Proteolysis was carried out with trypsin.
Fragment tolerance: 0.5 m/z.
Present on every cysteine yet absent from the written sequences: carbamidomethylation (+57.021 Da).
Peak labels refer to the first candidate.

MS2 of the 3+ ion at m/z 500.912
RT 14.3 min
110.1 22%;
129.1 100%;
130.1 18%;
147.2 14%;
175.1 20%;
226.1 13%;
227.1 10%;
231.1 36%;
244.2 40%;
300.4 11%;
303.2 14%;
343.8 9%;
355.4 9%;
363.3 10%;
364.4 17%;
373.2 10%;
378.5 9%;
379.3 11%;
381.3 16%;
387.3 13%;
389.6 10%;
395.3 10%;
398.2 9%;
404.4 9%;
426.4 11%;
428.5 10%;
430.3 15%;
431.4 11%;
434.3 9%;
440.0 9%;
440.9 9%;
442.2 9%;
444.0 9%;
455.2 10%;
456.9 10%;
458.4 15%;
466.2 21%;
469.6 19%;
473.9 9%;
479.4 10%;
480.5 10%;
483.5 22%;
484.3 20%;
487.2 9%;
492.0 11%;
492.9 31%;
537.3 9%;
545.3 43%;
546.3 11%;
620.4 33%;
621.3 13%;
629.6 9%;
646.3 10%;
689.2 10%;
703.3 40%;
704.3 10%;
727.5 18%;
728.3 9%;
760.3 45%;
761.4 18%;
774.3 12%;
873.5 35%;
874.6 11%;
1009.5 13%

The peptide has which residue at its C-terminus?
Lysine [K].

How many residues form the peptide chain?
Length: 14 residues.

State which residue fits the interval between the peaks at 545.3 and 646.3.
Between the peaks lies a gap of 101.0, matching threonine (T), for which the residue mass is 101.0.

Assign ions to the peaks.
147.2 (y1), 381.3 (y3), 727.5 (y6), 428.5 (y8++), 430.3 (b4), 545.3 (b5), 646.3 (b6), 703.3 (b7), 774.3 (b8), 129.1 (y1-H2O), 363.3 (y3-H2O), 226.1 (b2-H2O or y2-H2O), 244.2 (y2 or b2), 620.4 (b12-H2O++ or y12-H2O++), 629.6 (y12++ or b12++), 110.1 (immonium H), 546.3 (b5 isotope), 704.3 (b7 isotope), 728.3 (y6 isotope)

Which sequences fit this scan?
SRGEDTGASMKHPK, 0.99

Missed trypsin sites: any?
2 missed, following R2 and K11.

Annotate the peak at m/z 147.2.
The annotation at m/z 147.2 is y1, which stands for the last residue (K), charge 1+.